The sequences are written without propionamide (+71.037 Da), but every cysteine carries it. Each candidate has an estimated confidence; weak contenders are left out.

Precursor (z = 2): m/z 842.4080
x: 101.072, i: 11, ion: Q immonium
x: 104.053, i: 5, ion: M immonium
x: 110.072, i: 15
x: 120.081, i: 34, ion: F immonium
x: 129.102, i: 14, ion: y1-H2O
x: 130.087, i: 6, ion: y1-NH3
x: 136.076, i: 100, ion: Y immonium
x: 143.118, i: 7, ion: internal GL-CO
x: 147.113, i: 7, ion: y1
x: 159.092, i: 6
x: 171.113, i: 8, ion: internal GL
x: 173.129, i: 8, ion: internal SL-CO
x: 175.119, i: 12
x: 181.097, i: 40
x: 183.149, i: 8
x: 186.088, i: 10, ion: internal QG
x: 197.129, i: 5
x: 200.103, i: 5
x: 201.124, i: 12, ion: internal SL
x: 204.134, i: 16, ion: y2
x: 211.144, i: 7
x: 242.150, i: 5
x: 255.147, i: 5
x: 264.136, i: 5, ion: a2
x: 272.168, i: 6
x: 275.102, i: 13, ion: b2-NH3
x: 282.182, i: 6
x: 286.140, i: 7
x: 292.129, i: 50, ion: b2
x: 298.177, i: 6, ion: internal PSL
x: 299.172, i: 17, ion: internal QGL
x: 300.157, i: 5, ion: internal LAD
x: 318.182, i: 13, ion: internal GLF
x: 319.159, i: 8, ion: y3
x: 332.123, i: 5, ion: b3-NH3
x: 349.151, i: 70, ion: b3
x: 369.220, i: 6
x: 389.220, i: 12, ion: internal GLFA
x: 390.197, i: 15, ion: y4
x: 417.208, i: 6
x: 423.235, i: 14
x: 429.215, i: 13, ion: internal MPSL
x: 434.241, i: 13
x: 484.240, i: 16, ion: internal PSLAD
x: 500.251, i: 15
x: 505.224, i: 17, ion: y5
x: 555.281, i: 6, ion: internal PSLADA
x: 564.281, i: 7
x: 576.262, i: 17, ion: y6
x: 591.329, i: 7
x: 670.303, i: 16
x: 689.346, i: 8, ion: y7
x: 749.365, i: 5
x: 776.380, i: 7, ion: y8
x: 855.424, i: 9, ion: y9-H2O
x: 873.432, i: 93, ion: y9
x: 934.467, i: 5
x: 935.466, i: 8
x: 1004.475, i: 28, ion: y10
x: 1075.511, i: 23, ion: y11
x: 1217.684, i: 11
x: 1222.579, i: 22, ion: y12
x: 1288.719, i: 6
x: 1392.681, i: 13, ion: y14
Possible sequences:
- YQGLFAMPSLADADGK | 99%
Modifications: none
Molecular formula: C75H114N18O24S
Monoisotopic mass: 1682.7974 Da
Precursor error: +2.4 ppm
Matched intensity: 75%
Bond coverage: 14 of 15
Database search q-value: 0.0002

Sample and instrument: Enzyme: trypsin. Analysis was carried out on Q Exactive.